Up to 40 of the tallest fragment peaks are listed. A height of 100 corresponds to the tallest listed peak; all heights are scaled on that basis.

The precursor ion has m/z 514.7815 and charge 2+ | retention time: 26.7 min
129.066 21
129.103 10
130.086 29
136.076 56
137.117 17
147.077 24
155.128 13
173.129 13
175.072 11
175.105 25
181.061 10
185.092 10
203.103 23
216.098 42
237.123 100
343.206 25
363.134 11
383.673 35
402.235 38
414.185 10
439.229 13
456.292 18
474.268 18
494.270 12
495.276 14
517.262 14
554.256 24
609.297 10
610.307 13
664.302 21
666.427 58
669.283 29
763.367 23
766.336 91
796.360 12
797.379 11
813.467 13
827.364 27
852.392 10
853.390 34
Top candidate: TNM[+15.9949]PIITSK[+8.0142]
Certainty: almost certain, 99%
Modified residues: oxidation on M3 and a heavy SILAC label on K9 | Theoretical neutral mass: 1027.5463 Da | Cleavages seen: 5 of 8 | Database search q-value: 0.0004 | Protein match: tRNA-splicing endonuclease subunit Sen2 (TSEN2, Q8NCE0)
Ion assignments: 137.117 (y_1-H2O); 155.128 (y_1); 216.098 (b_2); 343.206 (y_3); 363.134 (b_3); 456.292 (y_4); 666.427 (y_6); 813.467 (y_7)

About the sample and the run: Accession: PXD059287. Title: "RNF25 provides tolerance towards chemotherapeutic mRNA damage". Sample from Homo sapiens. The sample: strain: HAP1; material: cells; dose: 5 µM; time: 4 hours; extract: diGly (ubiquitin remnant) peptide enrichment. Protease used: trypsin. Instrument: Q Exactive Plus (fragmentation by HCD).